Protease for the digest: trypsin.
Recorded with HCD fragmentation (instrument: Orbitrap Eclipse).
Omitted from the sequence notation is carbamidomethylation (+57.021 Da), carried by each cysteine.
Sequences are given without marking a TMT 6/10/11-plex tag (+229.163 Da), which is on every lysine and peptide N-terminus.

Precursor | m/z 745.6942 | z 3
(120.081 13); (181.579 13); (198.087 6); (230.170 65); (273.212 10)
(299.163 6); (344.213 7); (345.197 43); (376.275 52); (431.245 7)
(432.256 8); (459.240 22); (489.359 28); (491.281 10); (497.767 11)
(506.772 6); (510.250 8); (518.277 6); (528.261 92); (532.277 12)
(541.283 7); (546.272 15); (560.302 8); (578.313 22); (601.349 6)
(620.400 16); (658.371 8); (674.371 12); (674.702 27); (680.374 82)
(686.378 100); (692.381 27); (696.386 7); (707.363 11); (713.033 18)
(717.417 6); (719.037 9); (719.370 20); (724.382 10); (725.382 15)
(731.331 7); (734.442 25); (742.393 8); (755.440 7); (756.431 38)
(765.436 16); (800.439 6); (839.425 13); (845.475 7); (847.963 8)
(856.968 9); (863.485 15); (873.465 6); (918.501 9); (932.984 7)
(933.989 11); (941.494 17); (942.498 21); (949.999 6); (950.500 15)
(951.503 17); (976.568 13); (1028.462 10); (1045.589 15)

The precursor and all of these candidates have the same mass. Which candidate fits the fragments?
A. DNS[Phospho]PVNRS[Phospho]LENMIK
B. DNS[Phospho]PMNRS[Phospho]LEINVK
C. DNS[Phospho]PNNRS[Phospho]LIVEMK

Best fit: A

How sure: near certain, 99%
Ion assignments: 376.275: y1 +K | 489.359: y2 +I | 620.400: y3 +M | 734.442: y4 +N | 863.485: y5 +E | 976.568: y6 +L | 707.363: y9++ +NRS[Phospho] | 345.197: b1 +D | 459.240: b2 +N | 717.417: y4-NH3 | 845.475: y5-H2O | 1045.589: y7-H3PO4 | 601.349: y8-H3PO4++ | 658.371: y9-H3PO4++ | 756.431: y11-H3PO4++ | 528.261: b3-H3PO4 | 724.382: b5-H3PO4 | 497.767: b7-H3PO4++ | 431.245: a2 | 713.033: precursor-H3PO4+++ | 230.170: tag ion